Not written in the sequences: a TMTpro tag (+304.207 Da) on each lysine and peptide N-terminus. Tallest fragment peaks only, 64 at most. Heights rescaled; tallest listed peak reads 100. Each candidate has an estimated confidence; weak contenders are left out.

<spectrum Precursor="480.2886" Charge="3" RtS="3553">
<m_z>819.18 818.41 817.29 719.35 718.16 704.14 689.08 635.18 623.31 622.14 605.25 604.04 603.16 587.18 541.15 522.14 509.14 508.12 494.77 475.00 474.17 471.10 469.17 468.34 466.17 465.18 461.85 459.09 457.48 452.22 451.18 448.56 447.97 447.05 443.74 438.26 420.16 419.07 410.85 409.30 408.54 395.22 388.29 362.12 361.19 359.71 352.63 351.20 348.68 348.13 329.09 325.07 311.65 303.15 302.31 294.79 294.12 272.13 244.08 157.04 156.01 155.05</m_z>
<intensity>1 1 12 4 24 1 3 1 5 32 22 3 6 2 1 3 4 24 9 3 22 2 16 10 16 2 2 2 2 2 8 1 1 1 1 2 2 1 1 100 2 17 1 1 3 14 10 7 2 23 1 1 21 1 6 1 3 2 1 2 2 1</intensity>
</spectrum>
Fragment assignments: 451.18 y1 +K, 508.12 y2 +G, 622.14 y3 +N, 311.65 y3(2+), 361.19 y4(2+) +V, 603.16 b3 +GIQ, 718.16 b4 +D, 359.71 b4(2+), 817.29 b5 +V, 409.30 b5(2+), 466.17 b6(2+) +N, 494.77 b7(2+) +G, 605.25 y3-NH3, 452.22 y1+i, 509.14 y2+i, 604.04 b3+i, 623.31 y3+i, 719.35 b4+i, 818.41 b5+i
Putative IDs:
#1 GIQDVNGK (very strong)
Elemental formula: C50[13C]14H109N13[15N]4O19; Precursor error: +0.2 ppm; Backbone bonds with an ion: 5 of 7; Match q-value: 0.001; Precursor neutral mass: 1437.844 Da; Residues the ladder does not order: G1-Q3

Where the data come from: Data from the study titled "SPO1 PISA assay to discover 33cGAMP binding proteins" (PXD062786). Species sampled: Bacillus phage SPO1. Sample conditions: material: phage-infected cell lysate; extract: soluble protein after heat treatment (PISA); multiplexed conditions: buffer control, 3′3′-cGAMP 200 µM, 3′3′-cGG 200 µM; heat gradient 48–58 °C. Proteolysis: trypsin. Measured on Orbitrap Eclipse (CID). Low-resolution MS/MS; allow 0.5 m/z on fragment masses.